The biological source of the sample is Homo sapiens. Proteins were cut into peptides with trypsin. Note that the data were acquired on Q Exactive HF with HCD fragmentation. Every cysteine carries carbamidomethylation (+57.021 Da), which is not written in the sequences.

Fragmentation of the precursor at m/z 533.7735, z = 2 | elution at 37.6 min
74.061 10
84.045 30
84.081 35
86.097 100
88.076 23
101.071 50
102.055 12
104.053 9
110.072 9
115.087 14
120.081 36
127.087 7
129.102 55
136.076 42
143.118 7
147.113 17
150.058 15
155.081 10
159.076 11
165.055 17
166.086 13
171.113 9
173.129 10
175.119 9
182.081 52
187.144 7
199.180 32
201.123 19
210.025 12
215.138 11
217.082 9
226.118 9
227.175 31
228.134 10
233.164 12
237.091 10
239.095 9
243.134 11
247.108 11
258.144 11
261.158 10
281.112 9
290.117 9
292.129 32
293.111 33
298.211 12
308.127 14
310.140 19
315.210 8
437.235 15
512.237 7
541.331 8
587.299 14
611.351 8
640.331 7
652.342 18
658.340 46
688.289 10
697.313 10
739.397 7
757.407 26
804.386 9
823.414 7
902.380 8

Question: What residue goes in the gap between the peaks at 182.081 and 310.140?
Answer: The two peaks differ by 128.059; this matches glutamine (Q), residue mass 128.059.

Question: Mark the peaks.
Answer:
182.081,y_1
310.140,y_2
217.082,b_2
587.299,b_5
658.340,b_6
757.407,b_7
292.129,y_2-H2O
293.111,y_2-NH3
640.331,b_6-H2O
739.397,b_7-H2O
74.061,a_1
84.045,immonium E-H2O
84.081,immonium K-NH3
86.097,immonium L/I
101.071,immonium Q
102.055,immonium E
136.076,immonium Y

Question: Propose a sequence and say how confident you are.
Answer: TDKELAVQY
Estimated confidence: very strong